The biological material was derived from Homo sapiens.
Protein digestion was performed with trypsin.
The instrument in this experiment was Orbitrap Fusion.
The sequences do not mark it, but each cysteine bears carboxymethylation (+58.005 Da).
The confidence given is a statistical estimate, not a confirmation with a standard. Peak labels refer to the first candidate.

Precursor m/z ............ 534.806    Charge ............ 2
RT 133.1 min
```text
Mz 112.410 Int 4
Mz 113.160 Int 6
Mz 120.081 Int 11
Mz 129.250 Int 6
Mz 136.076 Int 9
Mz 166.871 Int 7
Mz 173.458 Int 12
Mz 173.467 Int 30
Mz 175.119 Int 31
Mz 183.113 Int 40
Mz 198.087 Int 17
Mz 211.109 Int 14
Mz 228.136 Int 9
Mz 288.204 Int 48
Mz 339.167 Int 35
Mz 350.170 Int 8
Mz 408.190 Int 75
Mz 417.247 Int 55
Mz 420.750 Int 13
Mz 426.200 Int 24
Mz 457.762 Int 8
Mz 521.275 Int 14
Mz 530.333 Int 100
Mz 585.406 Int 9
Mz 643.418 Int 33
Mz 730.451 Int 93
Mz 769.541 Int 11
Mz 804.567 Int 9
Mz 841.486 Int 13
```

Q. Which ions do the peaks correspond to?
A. 175.119 = y1 | 288.204 = y2 | 417.247 = y3 | 530.333 = y4 | 643.418 = y5 | 730.451 = y6 | 211.109 = b2 | 339.167 = b3 | 426.200 = b4 | 841.486 = y7-NH3 | 420.750 = y7-H2O 2+ | 408.190 = b4-H2O | 521.275 = b5-H2O | 183.113 = a2 | 228.136 = int(VQ)

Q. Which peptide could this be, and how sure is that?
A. (pyro)-QVQSLLELR
Confidence in the match: 0.99

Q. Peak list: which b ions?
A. b2, b3 and b4.